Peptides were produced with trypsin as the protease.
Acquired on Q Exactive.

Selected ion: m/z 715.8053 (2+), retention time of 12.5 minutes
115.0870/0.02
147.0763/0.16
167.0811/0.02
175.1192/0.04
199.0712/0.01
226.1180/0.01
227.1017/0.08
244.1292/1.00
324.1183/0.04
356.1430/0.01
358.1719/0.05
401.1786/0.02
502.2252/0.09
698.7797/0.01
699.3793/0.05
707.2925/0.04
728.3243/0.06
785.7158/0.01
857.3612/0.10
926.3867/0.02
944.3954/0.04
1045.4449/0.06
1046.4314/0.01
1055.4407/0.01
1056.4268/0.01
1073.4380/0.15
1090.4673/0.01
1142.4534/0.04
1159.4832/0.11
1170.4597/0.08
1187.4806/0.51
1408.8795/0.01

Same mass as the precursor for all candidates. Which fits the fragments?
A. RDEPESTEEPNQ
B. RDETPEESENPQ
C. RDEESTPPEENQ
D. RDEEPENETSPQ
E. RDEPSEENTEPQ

It's B: RDETPEESENPQ. The number of matched b and y ions is 6 for A, 11 for B, 3 for C, 5 for D and 5 for E.

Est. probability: 0.99
Matched peaks: 147.0763: y(1); 226.1180: y(2)-H2O; 227.1017: y(2)-NH3; 244.1292: y(2); 356.1430: internal PEE; 358.1719: y(3); 401.1786: b(3); 502.2252: b(4); 707.2925: precursor-NH3²⁺; 728.3243: b(6); 857.3612: b(7); 926.3867: b(8)-H2O; 944.3954: b(8); 1045.4449: a(9); 1073.4380: b(9); 1142.4534: y(10)-NH3; 1159.4832: y(10); 1170.4597: b(10)-NH3; 1187.4806: b(10)